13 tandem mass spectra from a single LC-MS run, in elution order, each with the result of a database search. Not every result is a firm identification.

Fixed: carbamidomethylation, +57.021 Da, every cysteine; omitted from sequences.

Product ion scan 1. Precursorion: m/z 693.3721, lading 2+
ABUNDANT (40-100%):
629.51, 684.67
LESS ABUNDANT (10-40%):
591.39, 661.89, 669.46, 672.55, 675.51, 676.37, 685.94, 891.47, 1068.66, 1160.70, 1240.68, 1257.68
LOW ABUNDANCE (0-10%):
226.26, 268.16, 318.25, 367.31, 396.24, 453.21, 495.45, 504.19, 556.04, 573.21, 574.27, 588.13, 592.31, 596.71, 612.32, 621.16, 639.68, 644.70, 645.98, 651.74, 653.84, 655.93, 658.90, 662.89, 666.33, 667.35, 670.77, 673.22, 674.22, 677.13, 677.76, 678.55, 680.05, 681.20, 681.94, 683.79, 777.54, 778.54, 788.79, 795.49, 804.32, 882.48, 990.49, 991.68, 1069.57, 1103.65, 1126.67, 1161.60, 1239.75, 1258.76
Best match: KPGLVNSVSGEGNK (secure, 99%)
Peaks accounted for: 684.67 [parent-H2O++] | 629.51 [y13++] | 1068.66 [b11] | 1257.68 [y13] | 591.39 [b6-H2O or y6] | 1240.68 [y13-NH3] | 891.47 [y9] | 1160.70 [y12] | 990.49 [y10] | 795.49 [b8] | 1161.60 [y12 isotope] | 778.54 [b8-NH3] | 1258.76 [y13 isotope] | 882.48 [b9] | 678.55 [b7-H2O] | 1103.65 [y11] | 318.25 [y3] | 396.24 [b4] | 226.26 [b2] | 991.68 [y10 isotope] | 495.45 [b5] | 573.21 [y6-H2O] | 1069.57 [b11 isotope] | 504.19 [y5]

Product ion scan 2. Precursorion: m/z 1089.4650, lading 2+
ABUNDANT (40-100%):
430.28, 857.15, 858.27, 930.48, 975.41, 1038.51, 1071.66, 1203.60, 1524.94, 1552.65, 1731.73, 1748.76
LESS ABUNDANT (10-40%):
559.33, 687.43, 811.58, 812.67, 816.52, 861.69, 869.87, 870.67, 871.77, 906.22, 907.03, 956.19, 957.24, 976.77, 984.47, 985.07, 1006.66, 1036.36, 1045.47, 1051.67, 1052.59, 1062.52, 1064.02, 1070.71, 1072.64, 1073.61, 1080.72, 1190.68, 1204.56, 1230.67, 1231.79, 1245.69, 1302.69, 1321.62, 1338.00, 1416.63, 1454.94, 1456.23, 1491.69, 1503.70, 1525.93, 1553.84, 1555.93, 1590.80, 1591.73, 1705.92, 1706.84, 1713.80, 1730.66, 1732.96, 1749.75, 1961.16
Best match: DSNGVDSSNVLCNEQEPDAK (secure, 99%)
Peaks accounted for: 1203.60 [y10] | 1748.76 [b16] | 430.28 [y4] | 975.41 [b10] | 1731.73 [b16-NH3] | 930.48 [y8] | 1204.56 [y10 isotope] | 1590.80 [y14] | 1416.63 [y12] | 1503.70 [y13] | 1749.75 [b16 isotope] | 1302.69 [y11] | 1591.73 [y14 isotope] | 816.52 [y7] | 1080.72 [parent-H2O++] | 1491.69 [b14] | 1730.66 [b16-H2O] | 1705.92 [y15] | 687.43 [y6] | 1706.84 [y15 isotope] | 559.33 [y5]

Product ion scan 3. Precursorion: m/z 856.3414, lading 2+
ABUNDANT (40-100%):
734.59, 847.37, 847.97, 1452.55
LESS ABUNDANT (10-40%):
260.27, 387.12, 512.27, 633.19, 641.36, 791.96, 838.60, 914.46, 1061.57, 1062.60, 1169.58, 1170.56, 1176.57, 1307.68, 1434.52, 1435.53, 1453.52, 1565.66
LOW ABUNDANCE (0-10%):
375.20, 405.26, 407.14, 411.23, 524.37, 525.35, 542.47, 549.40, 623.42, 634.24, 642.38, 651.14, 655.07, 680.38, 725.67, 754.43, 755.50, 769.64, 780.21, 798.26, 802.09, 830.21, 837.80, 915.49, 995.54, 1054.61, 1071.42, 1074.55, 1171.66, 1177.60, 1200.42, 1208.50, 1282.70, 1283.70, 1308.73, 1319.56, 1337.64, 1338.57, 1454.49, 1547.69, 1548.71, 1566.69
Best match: EDCMDFCIEHDIK (secure, 99%)
Peaks accounted for: 847.37 [parent-H2O++] | 734.59 [y11++] | 1452.55 [b11] | 1061.57 [y8] | 1176.57 [y9] | 914.46 [y7] | 641.36 [y5] | 1434.52 [b11-H2O] | 1565.66 [b12] | 1453.52 [b11 isotope] | 1062.60 [y8 isotope] | 512.27 [y4] | 387.12 [b3-H2O] | 633.19 [b5-H2O] | 260.27 [y2] | 1435.53 [b11-H2O isotope] | 1307.68 [y10] | 791.96 [y12++] | 1566.69 [b12 isotope] | 1177.60 [y9 isotope] | 754.43 [y6] | 915.49 [y7 isotope] | 1337.64 [b10] | 1547.69 [b12-H2O] | 1071.42 [b8] | 780.21 [b6-H2O] | 651.14 [b5] | 1548.71 [b12-H2O isotope] | 798.26 [b6] | 1200.42 [b9] | 405.26 [b3] | 375.20 [y3] | 642.38 [y5 isotope] | 755.50 [y6 isotope] | 1308.73 [y10 isotope] | 1319.56 [b10-H2O] | 1338.57 [b10 isotope]

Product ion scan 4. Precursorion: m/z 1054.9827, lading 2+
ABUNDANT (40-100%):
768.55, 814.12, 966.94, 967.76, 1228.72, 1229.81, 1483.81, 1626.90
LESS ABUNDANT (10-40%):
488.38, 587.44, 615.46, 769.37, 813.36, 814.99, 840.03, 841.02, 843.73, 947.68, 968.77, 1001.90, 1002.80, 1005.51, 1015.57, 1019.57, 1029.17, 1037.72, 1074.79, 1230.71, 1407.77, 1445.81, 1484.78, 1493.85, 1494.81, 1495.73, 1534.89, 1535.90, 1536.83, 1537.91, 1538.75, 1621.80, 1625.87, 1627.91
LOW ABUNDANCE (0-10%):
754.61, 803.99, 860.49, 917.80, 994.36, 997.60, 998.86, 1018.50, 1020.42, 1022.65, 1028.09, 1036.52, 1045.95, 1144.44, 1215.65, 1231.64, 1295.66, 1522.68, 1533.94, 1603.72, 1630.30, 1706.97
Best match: ILCDLSEDSESCIVAQGGR (probable, 90%)
Peaks accounted for: 813.36 [b7-H2O] | 1494.81 [y14] | 1621.80 [b14] | 947.68 [y9] | 587.44 [y6] | 488.38 [y5] | 615.46 [b5] | 1407.77 [y13] | 1015.57 [b9-H2O] | 1495.73 [y14 isotope] | 1144.44 [b10-H2O] | 860.49 [y8] | 1522.68 [b13] | 1045.95 [parent-H2O++] | 1603.72 [b14-H2O]

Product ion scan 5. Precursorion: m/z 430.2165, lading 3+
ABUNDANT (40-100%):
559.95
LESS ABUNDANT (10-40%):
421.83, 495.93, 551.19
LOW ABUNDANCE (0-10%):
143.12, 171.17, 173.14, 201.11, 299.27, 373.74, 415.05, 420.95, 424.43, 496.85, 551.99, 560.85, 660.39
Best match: GIQDMFLEHAK (uncertain, 60%)
Peaks accounted for: 559.95 [y9++] | 551.19 [y9-H2O++ or y9-NH3++] | 495.93 [y8++] | 143.12 [a2] | 171.17 [b2] | 373.74 [y9+++]

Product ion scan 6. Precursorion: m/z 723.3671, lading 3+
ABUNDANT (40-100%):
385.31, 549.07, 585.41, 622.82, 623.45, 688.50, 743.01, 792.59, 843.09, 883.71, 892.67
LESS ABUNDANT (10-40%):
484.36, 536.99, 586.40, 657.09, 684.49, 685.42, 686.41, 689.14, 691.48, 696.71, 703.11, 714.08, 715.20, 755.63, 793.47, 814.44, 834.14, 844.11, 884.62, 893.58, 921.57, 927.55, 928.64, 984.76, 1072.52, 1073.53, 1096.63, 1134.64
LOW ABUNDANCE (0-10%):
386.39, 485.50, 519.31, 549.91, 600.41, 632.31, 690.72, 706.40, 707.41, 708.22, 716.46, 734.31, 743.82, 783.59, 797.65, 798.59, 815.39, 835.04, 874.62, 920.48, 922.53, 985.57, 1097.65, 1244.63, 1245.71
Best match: THELPSDYEPSDLVTVPLR (probable, 90%)
Peaks accounted for: 892.67 [b16++] | 792.59 [b14++] | 549.07 [y10++] | 385.31 [y3] | 843.09 [b15++] | 585.41 [y5] | 883.71 [b16-H2O++] | 743.01 [b13++] | 484.36 [y4] | 684.49 [y6] | 1072.52 [b9] | 536.99 [b9++] | 586.40 [y5 isotope] | 1096.63 [y10] | 1073.53 [b9 isotope] | 834.14 [b15-H2O++] | 685.42 [y6 isotope] | 797.65 [y7] | 386.39 [y3 isotope] | 783.59 [b14-H2O++] | 485.50 [y4 isotope] | 1097.65 [y10 isotope] | 798.59 [y7 isotope]

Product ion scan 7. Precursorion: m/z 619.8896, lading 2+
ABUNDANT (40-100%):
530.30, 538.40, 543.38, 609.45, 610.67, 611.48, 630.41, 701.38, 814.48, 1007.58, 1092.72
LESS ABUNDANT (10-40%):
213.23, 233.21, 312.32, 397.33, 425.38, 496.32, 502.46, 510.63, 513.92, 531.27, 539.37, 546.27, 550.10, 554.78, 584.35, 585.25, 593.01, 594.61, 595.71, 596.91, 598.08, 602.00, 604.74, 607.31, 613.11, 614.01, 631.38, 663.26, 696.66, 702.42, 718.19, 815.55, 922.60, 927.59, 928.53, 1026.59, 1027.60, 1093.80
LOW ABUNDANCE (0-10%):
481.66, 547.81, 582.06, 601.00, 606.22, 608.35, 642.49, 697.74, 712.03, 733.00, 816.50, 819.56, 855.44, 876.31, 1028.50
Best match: LVVILASPEGIK (secure, 99%)
Peaks accounted for: 630.41 [y6] | 701.38 [y7] | 609.45 [b6] | 538.40 [b5] | 543.38 [y5] | 1092.72 [b11] | 814.48 [y8] | 1026.59 [y10] | 425.38 [b4] | 702.42 [y7 isotope] | 927.59 [y9] | 631.38 [y6 isotope] | 539.37 [b5 isotope] | 928.53 [y9 isotope] | 513.92 [y10++] | 213.23 [b2] | 922.60 [b9] | 312.32 [b3] | 1093.80 [b11 isotope] | 397.33 [a4]

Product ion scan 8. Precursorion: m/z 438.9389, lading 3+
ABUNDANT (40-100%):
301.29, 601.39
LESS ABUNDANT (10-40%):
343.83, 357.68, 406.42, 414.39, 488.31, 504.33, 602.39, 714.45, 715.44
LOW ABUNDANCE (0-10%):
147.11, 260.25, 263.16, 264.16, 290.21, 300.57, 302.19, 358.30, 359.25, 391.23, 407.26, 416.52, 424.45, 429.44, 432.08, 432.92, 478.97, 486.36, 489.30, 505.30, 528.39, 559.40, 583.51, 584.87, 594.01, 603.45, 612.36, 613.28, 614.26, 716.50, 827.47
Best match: KFDLPIIEVIK (secure, 99%)
Peaks accounted for: 601.39 [y5] | 301.29 [b5++ or y5++] | 714.45 [y6 or b6] | 602.39 [y5 isotope] | 504.33 [b4] | 488.31 [y4] | 406.42 [y7++] | 414.39 [b7++] | 357.68 [b6++ or y6++] | 359.25 [y3] | 505.30 [b4 isotope] | 489.30 [y4 isotope] | 528.39 [b9++] | 478.97 [b8++] | 432.92 [parent-H2O+++] | 827.47 [b7] | 391.23 [b3]

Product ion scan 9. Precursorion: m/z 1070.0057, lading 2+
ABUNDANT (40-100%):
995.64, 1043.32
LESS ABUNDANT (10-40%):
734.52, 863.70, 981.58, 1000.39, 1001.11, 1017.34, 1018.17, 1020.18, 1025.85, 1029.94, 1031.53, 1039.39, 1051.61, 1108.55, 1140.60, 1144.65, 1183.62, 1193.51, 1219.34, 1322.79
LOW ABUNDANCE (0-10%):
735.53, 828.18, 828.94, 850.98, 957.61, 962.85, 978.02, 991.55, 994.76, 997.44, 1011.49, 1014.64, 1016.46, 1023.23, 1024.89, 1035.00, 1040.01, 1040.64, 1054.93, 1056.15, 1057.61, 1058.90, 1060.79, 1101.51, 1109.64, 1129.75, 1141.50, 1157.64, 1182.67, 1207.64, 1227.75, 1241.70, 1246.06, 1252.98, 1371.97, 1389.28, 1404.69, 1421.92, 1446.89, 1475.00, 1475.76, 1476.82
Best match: AGQLSNFVDVLSENDIDM[+15.9949]R (probable, 90%)
Peaks accounted for: 995.64 [y8] | 1108.55 [y9] | 1144.65 [b11] | 1031.53 [b10] | 1109.64 [y9 isotope] | 1404.69 [y12-NH3] | 1014.64 [b10-NH3] | 1207.64 [y10]

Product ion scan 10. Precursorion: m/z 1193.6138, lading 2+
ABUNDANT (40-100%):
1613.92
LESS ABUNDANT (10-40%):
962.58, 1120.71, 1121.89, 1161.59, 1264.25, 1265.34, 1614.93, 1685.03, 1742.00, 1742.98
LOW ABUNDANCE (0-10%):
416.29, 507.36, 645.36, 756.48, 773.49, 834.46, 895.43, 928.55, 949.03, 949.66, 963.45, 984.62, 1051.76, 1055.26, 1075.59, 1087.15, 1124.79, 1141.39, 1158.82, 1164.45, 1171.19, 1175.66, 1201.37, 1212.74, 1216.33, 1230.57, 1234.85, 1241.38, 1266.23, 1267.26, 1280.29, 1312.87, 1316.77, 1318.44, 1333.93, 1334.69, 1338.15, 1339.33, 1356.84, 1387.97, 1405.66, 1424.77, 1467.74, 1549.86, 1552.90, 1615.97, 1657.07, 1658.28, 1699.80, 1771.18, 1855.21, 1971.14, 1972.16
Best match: NVACSIGAPEAQLIQM[+15.9949]ASLALGR (secure, 99%)
Peaks accounted for: 1613.92 [y15] | 1742.00 [y17] | 1614.93 [y15 isotope] | 1742.98 [y17 isotope] | 1685.03 [y16] | 962.58 [y9] | 1971.14 [b19] | 773.49 [b8] | 1424.77 [b14] | 1387.97 [y13] | 1552.90 [b15] | 1075.59 [y10] | 416.29 [y4] | 756.48 [b8-NH3] | 1972.16 [b19 isotope] | 1316.77 [y12] | 1087.15 [y21++] | 645.36 [b6] | 1699.80 [b16] | 963.45 [y9 isotope] | 1855.21 [y18] | 1051.76 [y20++] | 834.46 [y8]

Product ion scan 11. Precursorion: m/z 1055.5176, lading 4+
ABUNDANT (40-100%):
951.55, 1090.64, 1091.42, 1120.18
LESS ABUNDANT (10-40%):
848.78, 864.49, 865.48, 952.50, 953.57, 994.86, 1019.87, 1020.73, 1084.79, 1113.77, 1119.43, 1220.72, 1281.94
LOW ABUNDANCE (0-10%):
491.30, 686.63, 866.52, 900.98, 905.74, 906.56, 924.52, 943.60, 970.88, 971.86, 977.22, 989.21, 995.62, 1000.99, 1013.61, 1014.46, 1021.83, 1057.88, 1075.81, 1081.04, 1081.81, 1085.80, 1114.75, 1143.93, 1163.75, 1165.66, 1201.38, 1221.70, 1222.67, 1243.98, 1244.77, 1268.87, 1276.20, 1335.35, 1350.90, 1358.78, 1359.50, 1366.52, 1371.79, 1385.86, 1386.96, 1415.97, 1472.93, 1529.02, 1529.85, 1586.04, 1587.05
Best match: ILFKDEVHEMEPNINPDICGALYAGTAGLVSPFELCAK (probable, 90%)
Peaks accounted for: 1090.64 [b30+++ or y21-H2O++] | 951.55 [y8] | 952.50 [y8 isotope] | 1119.43 [b31+++] | 864.49 [y7] | 1019.87 [b28+++] | 1220.72 [y11] | 865.48 [y7 isotope] | 848.78 [b14++] | 1529.02 [b28++] | 1221.70 [y11 isotope] | 905.74 [b15++] | 1385.86 [b24++] | 1268.87 [b22++] | 491.30 [y4] | 686.63 [b11++] | 1163.75 [y10] | 1371.79 [b11]

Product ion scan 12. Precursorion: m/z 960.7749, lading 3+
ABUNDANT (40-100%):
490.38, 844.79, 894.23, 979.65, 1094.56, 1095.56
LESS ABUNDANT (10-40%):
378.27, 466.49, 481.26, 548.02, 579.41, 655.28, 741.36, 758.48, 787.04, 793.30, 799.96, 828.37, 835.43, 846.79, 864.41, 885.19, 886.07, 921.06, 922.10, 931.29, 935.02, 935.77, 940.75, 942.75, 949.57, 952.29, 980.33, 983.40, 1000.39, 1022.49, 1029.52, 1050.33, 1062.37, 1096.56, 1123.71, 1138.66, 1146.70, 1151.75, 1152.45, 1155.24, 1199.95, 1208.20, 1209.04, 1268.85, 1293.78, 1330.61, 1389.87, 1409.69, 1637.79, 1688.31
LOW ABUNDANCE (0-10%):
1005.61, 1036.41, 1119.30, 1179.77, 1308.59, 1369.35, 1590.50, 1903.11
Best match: SGSLNLSVSNWYTDYVDPDGMIYQR (probable, 90%)
Peaks accounted for: 1094.56 [y9] | 894.23 [b16++] | 1095.56 [y9 isotope] | 844.79 [b15++] | 490.38 [y8++] | 979.65 [y8] | 1062.37 [y17++] | 1151.75 [b21++] | 885.19 [b16-H2O++] | 758.48 [b8] | 1208.20 [b22++] | 787.04 [y13++] | 579.41 [y4] | 741.36 [b8-NH3] | 835.43 [b15-H2O++] | 1155.24 [y19++] | 864.41 [y7-H2O] | 1000.39 [b18++] | 1268.85 [y21++] | 655.28 [b12++] | 548.02 [y9++] | 1409.69 [b13] | 1308.59 [b12]

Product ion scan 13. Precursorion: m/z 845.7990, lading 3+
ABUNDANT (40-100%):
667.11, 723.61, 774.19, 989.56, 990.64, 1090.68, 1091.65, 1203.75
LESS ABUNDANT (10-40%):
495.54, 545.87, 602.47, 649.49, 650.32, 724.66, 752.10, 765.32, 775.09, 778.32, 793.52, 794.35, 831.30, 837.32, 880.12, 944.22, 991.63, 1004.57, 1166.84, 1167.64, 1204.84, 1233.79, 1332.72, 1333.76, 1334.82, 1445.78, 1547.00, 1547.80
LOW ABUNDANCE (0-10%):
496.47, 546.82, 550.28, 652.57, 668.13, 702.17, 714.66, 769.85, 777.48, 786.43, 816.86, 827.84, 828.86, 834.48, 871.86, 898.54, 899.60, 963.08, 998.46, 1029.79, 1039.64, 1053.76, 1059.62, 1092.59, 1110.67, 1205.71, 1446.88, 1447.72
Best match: GVFVFVQQVDNVITPVSFELIGK (probable, 90%)
Peaks accounted for: 1090.68 [y10] | 667.11 [b12++] | 989.56 [y9] | 774.19 [b14++] | 723.61 [b13++] | 1091.65 [y10 isotope] | 990.64 [y9 isotope] | 1203.75 [y11] | 495.54 [y9++] | 1332.72 [b12] | 545.87 [y10++] | 793.52 [y7] | 1166.84 [b21++] | 944.22 [y17++] | 1204.84 [y11 isotope] | 1547.00 [b14] | 1445.78 [b13] | 649.49 [b6] | 880.12 [y16++] | 1333.76 [b12 isotope] | 1547.80 [b14 isotope] | 602.47 [y11++] | 1233.79 [b11] | 1004.57 [b9] | 794.35 [y7 isotope] | 1053.76 [b19++] | 1446.88 [b13 isotope] | 550.28 [b5] | 777.48 [b7] | 714.66 [b13-H2O++]

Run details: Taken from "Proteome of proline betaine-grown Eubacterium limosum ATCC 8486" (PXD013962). The biological material was derived from Eubacterium limosum. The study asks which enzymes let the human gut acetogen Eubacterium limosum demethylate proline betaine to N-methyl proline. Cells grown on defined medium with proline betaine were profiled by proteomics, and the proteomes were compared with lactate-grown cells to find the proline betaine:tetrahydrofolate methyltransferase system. Conditions of this sample: strain: ATCC 8486; material: cells; medium: defined medium with 50 mM proline betaine; treatment: growth substrate proline betaine. Enzyme: trypsin. The data come from Orbitrap Fusion. Low-resolution MS/MS; allow 0.5 m/z on fragment masses.